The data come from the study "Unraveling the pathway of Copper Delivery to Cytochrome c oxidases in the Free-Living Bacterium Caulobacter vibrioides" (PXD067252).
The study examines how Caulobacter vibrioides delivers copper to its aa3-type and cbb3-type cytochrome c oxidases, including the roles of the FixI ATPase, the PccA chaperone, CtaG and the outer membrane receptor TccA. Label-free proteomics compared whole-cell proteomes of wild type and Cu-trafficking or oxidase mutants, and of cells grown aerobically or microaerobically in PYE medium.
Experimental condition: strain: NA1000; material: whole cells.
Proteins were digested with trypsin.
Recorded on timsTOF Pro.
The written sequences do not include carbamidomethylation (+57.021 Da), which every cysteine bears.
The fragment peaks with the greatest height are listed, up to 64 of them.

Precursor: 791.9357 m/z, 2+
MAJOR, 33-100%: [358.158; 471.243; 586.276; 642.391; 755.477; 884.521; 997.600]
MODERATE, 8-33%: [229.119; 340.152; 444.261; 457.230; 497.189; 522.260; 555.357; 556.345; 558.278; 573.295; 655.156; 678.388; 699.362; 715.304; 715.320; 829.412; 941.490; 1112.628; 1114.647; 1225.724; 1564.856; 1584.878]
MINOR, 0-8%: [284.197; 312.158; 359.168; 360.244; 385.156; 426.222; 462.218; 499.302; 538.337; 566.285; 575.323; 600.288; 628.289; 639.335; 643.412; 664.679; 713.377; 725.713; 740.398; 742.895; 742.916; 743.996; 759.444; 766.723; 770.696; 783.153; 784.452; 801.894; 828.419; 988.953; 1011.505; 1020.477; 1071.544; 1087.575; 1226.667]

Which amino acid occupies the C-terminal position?
R = arginine.

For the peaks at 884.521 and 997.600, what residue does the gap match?
The interval measures 113.079 and matches leucine or isoleucine (L/I), residue mass 113.084.

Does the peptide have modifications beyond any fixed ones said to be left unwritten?
No, none to report.

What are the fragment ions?
y5 555.357
y6 +S 642.391
y7 +L 755.477
y8 +E 884.521
y9 +L 997.600
y9²⁺ 499.302
y10 +D 1112.628
y11 +L 1225.724
b2 +VE 229.119
b3 +E 358.158
b4 +L 471.243
b5 +D 586.276
b6 +L 699.362
b8 +EL 941.490
y5-NH3 538.337
b3-H2O 340.152
a5 558.278
internal-VLA 284.197

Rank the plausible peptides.
- VEELDLELSPVLAR (almost certain, 99%)

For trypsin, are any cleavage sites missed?
No, none.

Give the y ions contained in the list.
y5, y6, y7, y8, y9, y10 and y11.

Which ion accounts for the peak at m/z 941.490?
For m/z 941.490, the assignment is b8: the first 8 residues (VEELDLEL), charge 1+.